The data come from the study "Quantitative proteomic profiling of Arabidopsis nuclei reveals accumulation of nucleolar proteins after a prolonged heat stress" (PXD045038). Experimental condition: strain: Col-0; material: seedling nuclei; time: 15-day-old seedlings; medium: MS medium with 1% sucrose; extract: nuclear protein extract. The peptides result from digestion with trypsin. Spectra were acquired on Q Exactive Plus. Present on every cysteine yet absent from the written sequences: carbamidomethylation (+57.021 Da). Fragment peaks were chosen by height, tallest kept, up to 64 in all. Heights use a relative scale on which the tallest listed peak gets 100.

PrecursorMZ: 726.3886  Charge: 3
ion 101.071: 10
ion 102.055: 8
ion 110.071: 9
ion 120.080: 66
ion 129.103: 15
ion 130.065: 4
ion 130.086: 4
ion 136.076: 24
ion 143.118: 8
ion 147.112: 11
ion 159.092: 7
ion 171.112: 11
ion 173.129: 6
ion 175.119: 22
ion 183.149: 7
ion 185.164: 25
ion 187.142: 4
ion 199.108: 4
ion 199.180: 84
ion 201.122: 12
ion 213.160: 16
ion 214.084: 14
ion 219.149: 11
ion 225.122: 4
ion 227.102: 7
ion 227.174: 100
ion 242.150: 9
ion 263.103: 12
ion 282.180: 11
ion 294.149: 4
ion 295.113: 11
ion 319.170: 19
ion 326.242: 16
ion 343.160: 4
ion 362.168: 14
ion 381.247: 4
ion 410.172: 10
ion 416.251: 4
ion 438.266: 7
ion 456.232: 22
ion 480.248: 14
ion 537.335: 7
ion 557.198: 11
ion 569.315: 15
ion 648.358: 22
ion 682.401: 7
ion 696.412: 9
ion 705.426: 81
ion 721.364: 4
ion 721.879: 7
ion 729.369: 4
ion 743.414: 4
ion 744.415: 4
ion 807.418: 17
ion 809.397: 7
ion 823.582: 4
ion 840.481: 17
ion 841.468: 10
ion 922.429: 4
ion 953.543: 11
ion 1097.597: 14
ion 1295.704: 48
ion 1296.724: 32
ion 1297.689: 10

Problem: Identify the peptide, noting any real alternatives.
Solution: LLVFDFM(ox)PTGSLSALLHGSR
Reliability: 0.99

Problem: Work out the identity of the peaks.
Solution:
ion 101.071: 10 none
ion 102.055: 8 none
ion 110.071: 9 immonium H
ion 120.080: 66 immonium F
ion 129.103: 15 none
ion 130.065: 4 none
ion 130.086: 4 none
ion 136.076: 24 none
ion 143.118: 8 none
ion 147.112: 11 none
ion 159.092: 7 none
ion 171.112: 11 internal-PT-CO
ion 173.129: 6 internal-SL-CO
ion 175.119: 22 y(1)
ion 183.149: 7 none
ion 185.164: 25 internal-LV-CO
ion 187.142: 4 none
ion 199.108: 4 internal-PT
ion 199.180: 84 a(2)
ion 201.122: 12 internal-SL
ion 213.160: 16 internal-LV
ion 214.084: 14 none
ion 219.149: 11 none
ion 225.122: 4 none
ion 227.102: 7 none
ion 227.174: 100 b(2)
ion 242.150: 9 none
ion 263.103: 12 internal-FD
ion 282.180: 11 none
ion 294.149: 4 none
ion 295.113: 11 internal-FM(ox)
ion 319.170: 19 y(3)
ion 326.242: 16 b(3)
ion 343.160: 4 internal-PTGS
ion 362.168: 14 internal-VFD
ion 381.247: 4 none
ion 410.172: 10 internal-FDF
ion 416.251: 4 none
ion 438.266: 7 none
ion 456.232: 22 y(4)
ion 480.248: 14 none
ion 537.335: 7 none
ion 557.198: 11 none
ion 569.315: 15 y(5)
ion 648.358: 22 y(13)^2
ion 682.401: 7 y(6)
ion 696.412: 9 none
ion 705.426: 81 none
ion 721.364: 4 none
ion 721.879: 7 y(14)^2
ion 729.369: 4 none
ion 743.414: 4 none
ion 744.415: 4 none
ion 807.418: 17 none
ion 809.397: 7 none
ion 823.582: 4 none
ion 840.481: 17 y(8)
ion 841.468: 10 none
ion 922.429: 4 none
ion 953.543: 11 y(9)
ion 1097.597: 14 y(11)
ion 1295.704: 48 y(13)
ion 1296.724: 32 none
ion 1297.689: 10 none

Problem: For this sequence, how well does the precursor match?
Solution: The theoretical m/z is 726.3856, which gives an error of +4.1 ppm.

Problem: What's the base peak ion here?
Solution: m/z 227.174 corresponds to b(2), i.e. the first 2 residues (LL), charge 1+.

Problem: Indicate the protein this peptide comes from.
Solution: Probable inactive receptor kinase At2g26730 (At2g26730, O48788), residues 420 to 439.